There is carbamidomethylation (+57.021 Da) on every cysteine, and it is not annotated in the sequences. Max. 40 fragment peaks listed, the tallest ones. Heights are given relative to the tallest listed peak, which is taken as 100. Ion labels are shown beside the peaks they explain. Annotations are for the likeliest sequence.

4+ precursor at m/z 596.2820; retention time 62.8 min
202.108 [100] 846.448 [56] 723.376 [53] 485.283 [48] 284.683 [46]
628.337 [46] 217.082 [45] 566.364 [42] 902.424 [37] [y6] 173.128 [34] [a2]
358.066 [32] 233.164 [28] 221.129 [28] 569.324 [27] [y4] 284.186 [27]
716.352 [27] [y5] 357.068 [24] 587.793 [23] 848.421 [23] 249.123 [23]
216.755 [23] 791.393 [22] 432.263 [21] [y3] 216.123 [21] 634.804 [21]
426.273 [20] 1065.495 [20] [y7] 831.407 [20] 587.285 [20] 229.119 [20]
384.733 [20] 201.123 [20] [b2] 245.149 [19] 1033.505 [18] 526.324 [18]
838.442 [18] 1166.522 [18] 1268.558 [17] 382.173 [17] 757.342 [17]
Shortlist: {"LSCKASGYTFTTYWM[Oxidation]HWVK": "probable"}
Theoretical neutral mass: 2381.0973 Da
Mass error: +0.7 ppm
Intensity explained: 16%
From protein: ScFv 6H8 protein (scFv 6H8, Q7TQM2)
Protein positions: 20-38
Taxon: Mus musculus
Neutral mass: 2381.099 Da

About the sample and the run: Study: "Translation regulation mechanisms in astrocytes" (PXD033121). The sample is from Mus musculus. The digestion used trypsin. Acquired on Q Exactive HF with HCD.